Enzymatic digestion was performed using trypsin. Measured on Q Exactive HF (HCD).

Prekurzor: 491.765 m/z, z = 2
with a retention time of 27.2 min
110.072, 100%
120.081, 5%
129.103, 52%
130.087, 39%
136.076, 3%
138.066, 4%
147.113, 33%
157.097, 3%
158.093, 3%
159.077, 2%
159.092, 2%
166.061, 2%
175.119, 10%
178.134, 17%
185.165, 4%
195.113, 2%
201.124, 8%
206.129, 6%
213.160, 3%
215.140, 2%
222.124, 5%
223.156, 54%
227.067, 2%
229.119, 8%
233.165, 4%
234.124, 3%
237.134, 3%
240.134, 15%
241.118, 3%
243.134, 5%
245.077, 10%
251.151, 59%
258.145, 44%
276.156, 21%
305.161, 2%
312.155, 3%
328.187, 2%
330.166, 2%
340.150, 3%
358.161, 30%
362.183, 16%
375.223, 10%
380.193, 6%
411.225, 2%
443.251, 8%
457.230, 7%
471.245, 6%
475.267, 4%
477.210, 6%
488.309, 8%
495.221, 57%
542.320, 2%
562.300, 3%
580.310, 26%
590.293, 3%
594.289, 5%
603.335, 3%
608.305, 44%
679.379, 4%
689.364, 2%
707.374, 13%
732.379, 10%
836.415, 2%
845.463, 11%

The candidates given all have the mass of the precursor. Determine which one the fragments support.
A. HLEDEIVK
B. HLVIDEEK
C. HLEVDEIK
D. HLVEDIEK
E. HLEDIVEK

E. Matched b and y ions stand at 9 for A, 7 for B, 9 for C, 9 for D and 13 for E.

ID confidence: confident
Fragment assignments: 147.11 y1+, 276.16 y2+, 375.22 y3+, 488.31 y4+, 603.34 y5+, 732.38 y6+, 845.46 y7+, 251.15 b2+, 380.19 b3+, 495.22 b4+, 608.31 b5+, 707.37 b6+, 836.42 b7+, 129.10 y1-H2O+, 130.09 y1-NH3+, 258.15 y2-H2O+, 362.18 b3-H2O+, 477.21 b4-H2O+, 590.29 b5-H2O+, 689.36 b6-H2O+, 223.16 a2+, 580.31 a5+, 679.38 a6+, 185.17 int(IV-CO), 201.12 int(DI-CO), 213.16 int(IV), 215.14 int(LE-CO), 227.07 int(ED-H2O), 229.12 int(DI), 243.13 int(LE), 245.08 int(ED), 328.19 int(DIV), 340.15 int(LED-H2O), 358.16 int(LED), 457.23 int(EDIV), 471.25 int(LEDI), 110.07 imm H